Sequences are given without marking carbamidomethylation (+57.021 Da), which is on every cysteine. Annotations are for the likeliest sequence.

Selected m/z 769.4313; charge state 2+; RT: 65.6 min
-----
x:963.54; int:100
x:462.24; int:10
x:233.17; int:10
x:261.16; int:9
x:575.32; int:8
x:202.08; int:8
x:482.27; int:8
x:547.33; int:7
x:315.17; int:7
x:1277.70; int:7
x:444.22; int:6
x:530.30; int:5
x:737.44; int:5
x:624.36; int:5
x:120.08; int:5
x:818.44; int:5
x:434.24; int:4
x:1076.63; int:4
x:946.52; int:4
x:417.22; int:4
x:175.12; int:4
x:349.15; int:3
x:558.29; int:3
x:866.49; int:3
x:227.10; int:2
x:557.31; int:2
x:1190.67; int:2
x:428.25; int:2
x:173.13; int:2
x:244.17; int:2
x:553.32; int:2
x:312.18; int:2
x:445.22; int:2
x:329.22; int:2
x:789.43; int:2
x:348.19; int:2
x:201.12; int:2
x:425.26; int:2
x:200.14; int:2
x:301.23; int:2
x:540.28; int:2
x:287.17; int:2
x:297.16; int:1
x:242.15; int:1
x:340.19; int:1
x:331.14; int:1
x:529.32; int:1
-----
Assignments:
963.54 → y8
462.24 → b4
233.17 → a2
261.16 → b2
575.32 → b5
202.08 → internal SN
482.27 → y8²⁺
547.33 → a5
315.17 → internal SNI
1277.70 → y11
444.22 → b4-H2O
530.30 → y9-NH3²⁺
737.44 → y6
624.36 → y5
120.08 → imm. F
434.24 → a4
1076.63 → y9
946.52 → y8-NH3
175.12 → y1
349.15 → internal FSN
558.29 → b5-NH3
866.49 → y7
227.10 → internal PE
557.31 → b5-H2O
1190.67 → y10
553.32 → y4
312.18 → y2
348.19 → b3
425.26 → y3
297.16 → internal SNI-H2O
242.15 → internal QL
340.19 → internal IPE
331.14 → internal FSN-H2O
Leading candidate: LFSNIPEIAQLHR
How sure: very high
PTMs: none
Elemental formula: C70H112N20O19
Precursor error: +4.4 ppm
Neutral mass: 1536.848 Da
Residues the ladder does not order: L1-F2

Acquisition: The material is from Homo sapiens. The protein sample was treated with trypsin for digestion. Fragmentation method: HCD.